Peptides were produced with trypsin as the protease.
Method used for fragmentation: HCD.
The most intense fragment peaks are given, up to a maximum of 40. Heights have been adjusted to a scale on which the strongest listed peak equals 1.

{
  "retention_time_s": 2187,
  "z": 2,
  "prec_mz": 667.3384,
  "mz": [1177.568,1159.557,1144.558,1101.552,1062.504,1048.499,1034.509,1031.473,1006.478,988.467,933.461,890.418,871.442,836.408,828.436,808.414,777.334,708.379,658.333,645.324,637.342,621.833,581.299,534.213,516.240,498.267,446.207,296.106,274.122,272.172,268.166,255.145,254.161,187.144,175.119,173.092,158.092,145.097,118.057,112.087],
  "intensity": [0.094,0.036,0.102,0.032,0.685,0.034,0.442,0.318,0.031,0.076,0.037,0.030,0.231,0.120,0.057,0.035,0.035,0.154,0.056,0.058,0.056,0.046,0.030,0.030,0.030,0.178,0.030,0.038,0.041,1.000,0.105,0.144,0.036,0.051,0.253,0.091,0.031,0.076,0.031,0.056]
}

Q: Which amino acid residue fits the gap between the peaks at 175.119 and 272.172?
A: The gap amounts to 97.053; the matching residue is proline (P) at residue mass 97.053.

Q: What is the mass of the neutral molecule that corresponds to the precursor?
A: 1332.662 Da = 2 × (m/z − 1.00728).

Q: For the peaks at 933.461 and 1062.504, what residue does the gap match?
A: Gap of 129.043 observed, consistent with residue mass 129.043 for glutamate (E).

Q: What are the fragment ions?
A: 175.119 y1 +R | 272.172 y2 +P | 498.267 y4 +PE | 1048.499 y8 | 581.299 y9++ +L | 173.092 b2 +AT | 446.207 b4 +LC[Carbamidomethyl] | 836.408 b7 +YAR | 933.461 b8 +P | 1062.504 b9 +E | 1159.557 b10 +P | 158.092 y1-NH3 | 254.161 y2-H2O | 255.145 y2-NH3 | 637.342 y5-NH3 | 708.379 y6-NH3 | 871.442 y7-NH3 | 1031.473 y8-NH3 | 516.240 y8-NH3++ | 1144.558 y9-NH3 | 268.166 b3-H2O | 145.097 a2 | 808.414 a7 | 1034.509 a9 | 658.333 precursor-H2O++ | 274.122 int LC[Carbamidomethyl] | 112.087 immonium R-NH3

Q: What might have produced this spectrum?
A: ATLC[Carbamidomethyl]YARPEPR
Estimated probability: 99%

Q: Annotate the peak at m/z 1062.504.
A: Peak m/z 1062.504 -> b9: the first 9 residues (ATLCYARPE), charge 1+.

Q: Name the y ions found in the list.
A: y1, y2, y4, y8 and y9.

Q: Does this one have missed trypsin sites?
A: None.

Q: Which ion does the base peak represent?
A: m/z 272.172 is labelled y2, which refers to the last 2 residues (PR), charge 1+.